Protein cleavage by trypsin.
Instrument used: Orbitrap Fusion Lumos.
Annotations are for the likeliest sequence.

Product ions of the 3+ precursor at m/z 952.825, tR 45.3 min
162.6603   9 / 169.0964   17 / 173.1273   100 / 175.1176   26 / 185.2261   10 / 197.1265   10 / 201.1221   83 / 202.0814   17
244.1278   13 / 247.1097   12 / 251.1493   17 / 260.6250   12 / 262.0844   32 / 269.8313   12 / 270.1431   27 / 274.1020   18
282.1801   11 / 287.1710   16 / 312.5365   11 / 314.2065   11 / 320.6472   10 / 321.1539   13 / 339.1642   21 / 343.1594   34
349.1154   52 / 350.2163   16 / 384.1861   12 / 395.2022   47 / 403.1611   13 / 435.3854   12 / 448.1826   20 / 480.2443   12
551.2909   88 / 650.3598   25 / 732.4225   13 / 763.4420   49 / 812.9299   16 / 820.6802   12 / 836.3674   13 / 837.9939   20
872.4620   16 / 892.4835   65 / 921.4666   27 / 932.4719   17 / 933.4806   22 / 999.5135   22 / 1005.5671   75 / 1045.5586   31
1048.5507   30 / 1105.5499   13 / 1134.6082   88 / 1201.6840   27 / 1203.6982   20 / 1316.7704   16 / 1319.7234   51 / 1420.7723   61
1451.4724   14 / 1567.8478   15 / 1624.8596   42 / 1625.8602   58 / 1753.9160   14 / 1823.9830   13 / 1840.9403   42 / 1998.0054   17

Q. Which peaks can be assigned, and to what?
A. 175.12 [y1 +R], 395.20 [y3 +GY], 551.29 [y5 +GV], 650.36 [y6 +V], 763.44 [y7 +L], 892.48 [y8 +E], 1005.57 [y9 +L], 1134.61 [y10 +E], 1319.72 [y11 +K[+57.0215]], 1420.77 [y12 +T], 1567.85 [y13 +F], 1624.86 [y14 +G], 812.93 [y14^2], 1753.92 [y15 +E], 1840.94 [y16 +S], 1048.55 [y19^2 +VGV], 201.12 [b2 +SL], 314.21 [b3 +I], 321.15 [y2-NH3], 999.51 [b10-NH3], 173.13 [a2], 202.08 [SN internal], 244.13 [GVS internal], 247.11 [M[+15.9949]V internal], 262.08 [NM[+15.9949] internal], 274.10 [SEG internal], 287.17 [TK[+57.0215] internal], 349.12 [SNM[+15.9949] internal], 448.18 [SNM[+15.9949]V internal], 1625.86 [y14 M+1]

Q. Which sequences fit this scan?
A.
1) SLISNM[+15.9949]VVGVSEGFTK[+57.0215]ELELVGVGYR [90%]

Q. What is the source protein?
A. Large ribosomal subunit protein uL6 (rplF, A5FN06), residues 69 to 94.

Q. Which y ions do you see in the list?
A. y1, y3, y5, y6, y7, y8, y9, y10, y11, y12, y13, y14, y15, y16 and y19.